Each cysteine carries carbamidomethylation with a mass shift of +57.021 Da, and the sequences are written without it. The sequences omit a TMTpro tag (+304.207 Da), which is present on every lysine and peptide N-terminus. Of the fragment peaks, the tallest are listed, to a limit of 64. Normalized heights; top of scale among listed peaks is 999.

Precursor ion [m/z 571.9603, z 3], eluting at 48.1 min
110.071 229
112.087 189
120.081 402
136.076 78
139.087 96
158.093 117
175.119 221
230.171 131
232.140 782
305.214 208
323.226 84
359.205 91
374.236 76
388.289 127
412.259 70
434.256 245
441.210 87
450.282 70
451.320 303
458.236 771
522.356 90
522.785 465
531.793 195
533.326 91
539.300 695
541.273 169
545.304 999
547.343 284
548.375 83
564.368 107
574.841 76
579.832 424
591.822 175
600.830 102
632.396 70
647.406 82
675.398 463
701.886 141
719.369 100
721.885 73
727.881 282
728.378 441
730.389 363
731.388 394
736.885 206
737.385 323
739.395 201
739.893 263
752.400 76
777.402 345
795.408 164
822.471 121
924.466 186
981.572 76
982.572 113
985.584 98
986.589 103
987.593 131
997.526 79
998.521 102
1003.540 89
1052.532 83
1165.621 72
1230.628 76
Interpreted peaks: 112.087 -> imm(R-NH3) | 120.081 -> imm(F) | 158.093 -> y1-NH3 | 175.119 -> y1 | 232.140 -> y2 | 305.214 -> cleaved tag | 434.256 -> b1 | 441.210 -> y4-NH3 | 458.236 -> y4 | 539.300 -> prec-H3PO4+++ | 541.273 -> y5-H3PO4 | 547.343 -> b2 | 579.832 -> b7-H3PO4++ | 591.822 -> y10-H3PO4++ | 647.406 -> a3 | 675.398 -> b3 | 822.471 -> b4
Putative IDs:
* ELQFPRT[Phospho]PEGR, probability 99%
Calculated mass: 1712.8572 Da; Protein: Nestin (NES, P48681); Residues: 332-342; Protein's organism: Homo sapiens; Order not fixed by the main ion series: P5-T7, P8-E9

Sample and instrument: Organism: Homo sapiens. Experimental condition: strain: HEC-50B; material: cells; time: 12 days culture; extract: phosphopeptides (Fe-NTA enrichment); mixed conditions: wild type and MAPK14 knockout, 2D monolayer and 3D spheroid; fraction: 2. Digestion: trypsin. Precursors were fragmented using HCD; instrument: Orbitrap Exploris 480.